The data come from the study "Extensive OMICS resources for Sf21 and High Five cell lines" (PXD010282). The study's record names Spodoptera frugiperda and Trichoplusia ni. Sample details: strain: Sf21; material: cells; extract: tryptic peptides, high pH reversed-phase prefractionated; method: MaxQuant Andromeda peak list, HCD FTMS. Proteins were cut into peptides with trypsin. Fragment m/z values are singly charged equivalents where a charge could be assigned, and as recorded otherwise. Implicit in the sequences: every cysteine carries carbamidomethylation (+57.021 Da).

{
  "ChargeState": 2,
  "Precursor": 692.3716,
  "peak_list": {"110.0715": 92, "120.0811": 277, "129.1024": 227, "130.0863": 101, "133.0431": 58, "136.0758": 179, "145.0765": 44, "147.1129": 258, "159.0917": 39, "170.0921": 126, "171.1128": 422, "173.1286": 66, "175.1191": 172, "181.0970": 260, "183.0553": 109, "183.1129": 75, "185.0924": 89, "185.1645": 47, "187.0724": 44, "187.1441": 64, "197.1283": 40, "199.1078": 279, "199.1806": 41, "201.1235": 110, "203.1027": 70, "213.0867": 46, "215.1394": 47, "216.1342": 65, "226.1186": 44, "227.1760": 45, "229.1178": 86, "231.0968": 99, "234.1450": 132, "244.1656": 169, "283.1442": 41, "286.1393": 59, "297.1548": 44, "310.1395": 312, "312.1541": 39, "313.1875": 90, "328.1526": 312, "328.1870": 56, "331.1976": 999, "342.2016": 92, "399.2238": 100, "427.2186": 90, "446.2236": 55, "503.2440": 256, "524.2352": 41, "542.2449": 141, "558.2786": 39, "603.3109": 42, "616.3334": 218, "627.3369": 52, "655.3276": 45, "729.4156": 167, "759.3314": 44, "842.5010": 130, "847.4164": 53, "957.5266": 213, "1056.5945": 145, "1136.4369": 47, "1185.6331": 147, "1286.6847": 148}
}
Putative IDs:
1. PTEVDLLLGDPSK (0.99)
Calculated mass: 1382.7293 Da; Share of listed intensity explained: 75%; Cleavages seen: 12 of 12; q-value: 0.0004
Assigned peaks:
y1-18	129.1024
y1-17	130.0863
y1	147.1129
a2	171.1128
b2-18	181.0970
internal PS	185.0924
b2	199.1078
internal LL-28	199.1806
internal EV-28	201.1235
internal TE-28	203.1027
internal DP	213.0867
y2-18	216.1342
internal LL	227.1760
internal EV	229.1178
internal TE	231.0968
y2	234.1450
internal LGD	286.1393
b3-18	310.1395
y3-18	313.1875
b3	328.1526
internal VDL	328.1870
y3	331.1976
internal DLL	342.2016
a4	399.2238
b4	427.2186
y4	446.2236
y5	503.2440
b5-18	524.2352
b5	542.2449
y6	616.3334
a6	627.3369
b6	655.3276
y7	729.4156
y8	842.5010
y9	957.5266
y10	1056.5945
y11	1185.6331
y12	1286.6847